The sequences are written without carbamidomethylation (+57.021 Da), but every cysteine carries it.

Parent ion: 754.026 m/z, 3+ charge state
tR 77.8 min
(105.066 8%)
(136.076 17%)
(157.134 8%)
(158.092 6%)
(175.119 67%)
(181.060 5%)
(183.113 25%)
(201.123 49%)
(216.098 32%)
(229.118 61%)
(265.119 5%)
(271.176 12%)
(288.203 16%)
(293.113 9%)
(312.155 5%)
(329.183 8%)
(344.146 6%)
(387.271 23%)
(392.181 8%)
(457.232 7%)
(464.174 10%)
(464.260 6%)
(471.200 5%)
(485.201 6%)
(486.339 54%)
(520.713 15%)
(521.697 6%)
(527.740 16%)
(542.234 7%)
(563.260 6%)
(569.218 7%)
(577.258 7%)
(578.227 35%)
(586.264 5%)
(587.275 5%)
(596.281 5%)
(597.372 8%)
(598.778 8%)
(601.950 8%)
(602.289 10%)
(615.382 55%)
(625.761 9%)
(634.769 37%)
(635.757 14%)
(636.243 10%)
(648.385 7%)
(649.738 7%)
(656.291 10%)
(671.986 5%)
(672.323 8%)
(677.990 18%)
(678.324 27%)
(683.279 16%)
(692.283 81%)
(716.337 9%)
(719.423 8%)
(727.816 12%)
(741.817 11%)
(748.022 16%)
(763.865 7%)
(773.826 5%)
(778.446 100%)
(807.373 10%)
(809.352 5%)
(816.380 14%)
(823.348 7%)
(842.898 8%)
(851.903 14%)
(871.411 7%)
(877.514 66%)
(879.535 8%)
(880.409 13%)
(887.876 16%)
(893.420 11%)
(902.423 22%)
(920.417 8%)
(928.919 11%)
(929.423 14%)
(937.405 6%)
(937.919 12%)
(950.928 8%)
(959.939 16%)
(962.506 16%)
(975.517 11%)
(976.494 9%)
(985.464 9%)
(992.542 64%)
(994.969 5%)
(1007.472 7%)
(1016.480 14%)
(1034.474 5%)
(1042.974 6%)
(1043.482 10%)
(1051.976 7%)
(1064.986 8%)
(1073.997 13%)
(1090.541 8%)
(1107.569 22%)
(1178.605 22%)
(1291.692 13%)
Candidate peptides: none found

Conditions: Proteins were cut into peptides with trypsin. Note that the data were acquired on Q Exactive HF with HCD fragmentation.